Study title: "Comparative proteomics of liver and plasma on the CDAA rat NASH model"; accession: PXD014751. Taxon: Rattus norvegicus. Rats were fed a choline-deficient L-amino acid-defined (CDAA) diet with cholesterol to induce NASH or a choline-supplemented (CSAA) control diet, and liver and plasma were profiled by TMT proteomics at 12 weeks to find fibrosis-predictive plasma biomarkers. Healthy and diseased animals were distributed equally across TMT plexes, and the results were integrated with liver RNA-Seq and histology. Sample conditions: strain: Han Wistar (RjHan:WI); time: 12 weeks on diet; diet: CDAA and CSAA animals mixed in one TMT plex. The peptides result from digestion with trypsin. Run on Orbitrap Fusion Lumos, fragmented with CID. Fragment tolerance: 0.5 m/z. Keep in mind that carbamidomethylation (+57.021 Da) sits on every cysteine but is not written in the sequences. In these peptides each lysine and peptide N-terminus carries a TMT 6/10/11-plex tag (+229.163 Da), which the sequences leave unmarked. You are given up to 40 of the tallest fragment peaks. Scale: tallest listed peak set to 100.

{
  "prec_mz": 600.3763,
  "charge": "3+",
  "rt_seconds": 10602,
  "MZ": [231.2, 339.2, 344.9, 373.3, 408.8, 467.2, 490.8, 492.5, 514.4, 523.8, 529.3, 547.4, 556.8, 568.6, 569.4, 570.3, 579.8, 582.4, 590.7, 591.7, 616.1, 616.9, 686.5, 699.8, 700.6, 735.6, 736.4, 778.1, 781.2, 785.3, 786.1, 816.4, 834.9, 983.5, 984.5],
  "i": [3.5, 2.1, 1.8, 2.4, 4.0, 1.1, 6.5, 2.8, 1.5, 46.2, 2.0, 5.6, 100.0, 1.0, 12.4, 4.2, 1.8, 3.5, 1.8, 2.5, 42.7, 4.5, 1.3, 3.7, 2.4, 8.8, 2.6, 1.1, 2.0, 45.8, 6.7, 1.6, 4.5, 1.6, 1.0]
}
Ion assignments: 556.8 is y(10)^2+, 785.3 is b(12)^2+, 616.1 is b(8)^2+, 569.4 is y(6), 735.6 is b(11)^2+, 570.3 is y(6) isotope, 231.2 is y(2), 492.5 is y(8)^2+
Sequences that fit:
1. VVIM(ox)GAGKPAAVVL	99%
Molecular formula: C77[13C]8H149N17[15N]2O20S | Monoisotopic mass: 1798.1156 Da | Precursor error: -4.7 ppm | Bond coverage: 5 of 13 | Precursor neutral mass: 1798.107 Da | Order not fixed by the main ion series: V1-M4, G5-A6, G7-K8, P9-A11, V13-L14